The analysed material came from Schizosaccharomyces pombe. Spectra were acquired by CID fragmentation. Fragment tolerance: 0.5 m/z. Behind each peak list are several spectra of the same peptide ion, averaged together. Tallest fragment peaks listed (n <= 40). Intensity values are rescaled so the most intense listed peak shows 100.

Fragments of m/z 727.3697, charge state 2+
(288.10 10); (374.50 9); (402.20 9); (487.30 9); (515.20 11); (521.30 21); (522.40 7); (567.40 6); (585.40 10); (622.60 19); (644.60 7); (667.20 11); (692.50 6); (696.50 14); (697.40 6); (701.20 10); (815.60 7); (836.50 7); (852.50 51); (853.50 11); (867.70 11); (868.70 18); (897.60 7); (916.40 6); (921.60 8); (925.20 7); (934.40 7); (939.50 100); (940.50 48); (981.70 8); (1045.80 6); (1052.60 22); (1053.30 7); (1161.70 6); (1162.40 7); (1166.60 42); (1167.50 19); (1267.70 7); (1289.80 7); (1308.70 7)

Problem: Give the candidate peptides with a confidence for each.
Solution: WTNLSETTFVQK (99%)

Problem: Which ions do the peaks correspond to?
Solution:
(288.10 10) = b2; (374.50 9) = unassigned; (402.20 9) = b3; (487.30 9) = a4; (515.20 11) = b4; (521.30 21) = y4; (522.40 7) = y4 iso1; (567.40 6) = unassigned; (585.40 10) = b5-NH3; (622.60 19) = unassigned; (644.60 7) = unassigned; (667.20 11) = unassigned; (692.50 6) = unassigned; (696.50 14) = unassigned; (697.40 6) = unassigned; (701.20 10) = unassigned; (815.60 7) = unassigned; (836.50 7) = unassigned; (852.50 51) = y7; (853.50 11) = y7 iso1; (867.70 11) = unassigned; (868.70 18) = unassigned; (897.60 7) = unassigned; (916.40 6) = b8-NH3; (921.60 8) = y8-H2O; (925.20 7) = unassigned; (934.40 7) = unassigned; (939.50 100) = y8; (940.50 48) = y8 iso1; (981.70 8) = unassigned; (1045.80 6) = unassigned; (1052.60 22) = y9; (1053.30 7) = unassigned; (1161.70 6) = b10-H2O; (1162.40 7) = unassigned; (1166.60 42) = y10; (1167.50 19) = y10 iso1; (1267.70 7) = y11; (1289.80 7) = unassigned; (1308.70 7) = unassigned

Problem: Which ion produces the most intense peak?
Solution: Ion: y8. m/z: 939.50. Corresponds to the last 8 residues (SETTFVQK), charge 1+.

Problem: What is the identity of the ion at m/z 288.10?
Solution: The ion at m/z 288.10 is b2, corresponding to the first 2 residues (WT), charge 1+.